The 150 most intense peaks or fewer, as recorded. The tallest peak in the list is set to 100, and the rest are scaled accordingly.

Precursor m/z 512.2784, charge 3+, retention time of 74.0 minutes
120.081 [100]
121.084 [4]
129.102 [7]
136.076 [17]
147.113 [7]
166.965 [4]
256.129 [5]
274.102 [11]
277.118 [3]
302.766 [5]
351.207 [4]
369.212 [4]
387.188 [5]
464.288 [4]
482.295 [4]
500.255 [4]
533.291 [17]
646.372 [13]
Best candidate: LPASLMFEISDALK
Estimated confidence: 90%
Could also be: none
Mods: none; Chemical formula: C70H115N15O21S; Calculated mass: 1533.8113 Da; Explained intensity: 87%; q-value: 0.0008; Organism: Homo sapiens; Measured neutral mass: 1533.813 Da; Residues whose order the peaks leave open: L1-S4, M6-E8, S10-L13
Peaks accounted for:
- 147.113: y1
- 533.291: y5
- 646.372: y6
- 369.212: b4
- 482.295: b5
- 129.102: y1-18
- 464.288: b5-18
- 256.129: internal-PAS
- 274.102: internal-SDA
- 277.118: internal-FE
- 387.188: internal-ISDA
- 500.255: internal-PASLM
- 120.081: immonium F
- 121.084: immonium F isotope

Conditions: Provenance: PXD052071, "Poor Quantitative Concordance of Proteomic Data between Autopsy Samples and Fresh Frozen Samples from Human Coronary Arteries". The sample was taken from Homo sapiens. The sample: material: left anterior descending coronary artery, proximal segment. Proteins were digested with trypsin. Instrument: Q Exactive HF; fragmentation: HCD.